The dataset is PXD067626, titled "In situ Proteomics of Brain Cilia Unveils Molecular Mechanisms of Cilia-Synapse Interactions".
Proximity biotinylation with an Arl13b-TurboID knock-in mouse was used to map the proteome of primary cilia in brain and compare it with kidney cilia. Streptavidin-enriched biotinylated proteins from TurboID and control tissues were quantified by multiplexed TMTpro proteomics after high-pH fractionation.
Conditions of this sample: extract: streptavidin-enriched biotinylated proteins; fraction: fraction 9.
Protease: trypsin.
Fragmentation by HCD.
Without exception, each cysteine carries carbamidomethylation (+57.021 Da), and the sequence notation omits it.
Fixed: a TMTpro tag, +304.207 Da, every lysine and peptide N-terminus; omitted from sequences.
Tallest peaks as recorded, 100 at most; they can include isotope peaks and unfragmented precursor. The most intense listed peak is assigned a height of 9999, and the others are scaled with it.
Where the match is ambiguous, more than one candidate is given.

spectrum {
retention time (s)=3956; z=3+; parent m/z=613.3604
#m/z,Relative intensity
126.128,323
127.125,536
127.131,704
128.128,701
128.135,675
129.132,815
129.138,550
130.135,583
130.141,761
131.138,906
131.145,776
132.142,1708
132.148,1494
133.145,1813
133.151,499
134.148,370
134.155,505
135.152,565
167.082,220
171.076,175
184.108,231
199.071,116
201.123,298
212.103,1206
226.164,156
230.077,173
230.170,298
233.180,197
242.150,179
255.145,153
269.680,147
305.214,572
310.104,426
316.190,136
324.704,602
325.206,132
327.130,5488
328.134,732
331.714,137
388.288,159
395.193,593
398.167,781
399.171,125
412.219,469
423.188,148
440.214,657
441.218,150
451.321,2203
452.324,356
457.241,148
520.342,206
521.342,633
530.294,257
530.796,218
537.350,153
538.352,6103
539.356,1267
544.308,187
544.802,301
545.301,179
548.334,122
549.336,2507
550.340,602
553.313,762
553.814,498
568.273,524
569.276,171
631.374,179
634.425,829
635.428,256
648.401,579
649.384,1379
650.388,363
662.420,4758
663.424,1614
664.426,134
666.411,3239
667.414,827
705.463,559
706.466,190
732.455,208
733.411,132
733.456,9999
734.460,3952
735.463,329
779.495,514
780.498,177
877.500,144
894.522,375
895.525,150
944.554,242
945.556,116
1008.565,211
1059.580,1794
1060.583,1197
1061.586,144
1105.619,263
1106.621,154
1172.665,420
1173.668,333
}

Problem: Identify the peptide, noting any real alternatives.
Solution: PFLAPNDLQSK
Confidence in the match: 99%

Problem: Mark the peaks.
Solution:
| m/z | ion |
|---|---|
| 733.456 | b4 |
| 538.352 | y2 |
| 327.130 | int. PND |
| 662.420 | b3 |
| 734.460 | b4 13C |
| 666.411 | y3 |
| 549.336 | b2 |
| 451.321 | y1 |
| 133.145 | reporter |
| 1059.580 | b7 |
| 132.142 | reporter |
| 663.424 | b3 13C |
| 132.148 | reporter |
| 649.384 | y3-17 |
| 539.356 | y2 13C |
| 212.103 | int. PN |
| 1060.583 | b7 13C |
| 131.138 | reporter |
| 634.425 | a3 |
| 667.414 | y3 13C |
| 129.132 | reporter |
| 398.167 | int. APND |
| 131.145 | reporter |
| 553.313 | y7^2 |
| 130.141 | reporter |
| 328.134 | int. PND 13C |
| 127.131 | reporter |
| 128.128 | reporter |
| 128.135 | reporter |
| 440.214 | int. PNDL |
| 521.342 | a2 |
| 550.340 | b2 13C |
| 324.704 | y3-18^2 |
| 130.135 | reporter |
| 648.401 | y3-18 |
| 305.214 | cleaved tag |
| 135.152 | reporter |
| 705.463 | a4 |
| 129.138 | reporter |
| 127.125 | reporter |
| 568.273 | int. PNDLQ |
| 779.495 | y4 |
| 134.155 | reporter |
| 133.151 | reporter |
| 553.814 | y7^2 13C |
| 1172.665 | b8 |
| 894.522 | y5 |
| 134.148 | reporter |
| 650.388 | y3-17 13C |
| 452.324 | y1 13C |
| 1173.668 | b8 13C |
| 735.463 | b4 13C2 |
| 126.128 | reporter |
| 544.802 | y7-17^2 |
| 1105.619 | y7 |
| 635.428 | a3 13C |
| 944.554 | b6 |
| 184.108 | int. PN-28 |
| 1008.565 | y6 |
| 520.342 | y2-18 |
| 706.466 | a4 13C |
| 544.308 | y7-18^2 |
| 545.301 | y7-17^2 13C |
| 242.150 | int. LQ |
| 780.498 | y4 13C |
| 230.077 | int. ND |
| 569.276 | int. PNDLQ 13C |
| 226.164 | y1^2 |
| 1106.621 | y7 13C |
| 441.218 | int. PNDL 13C |
| 895.525 | y5 13C |
| 269.680 | y2^2 |
| 1061.586 | b7 13C2 |
| 877.500 | y5-17 |
| 664.426 | b3 13C2 |
| 325.206 | y3-18^2 13C |
| 399.171 | int. APND 13C |
| 945.556 | b6 13C |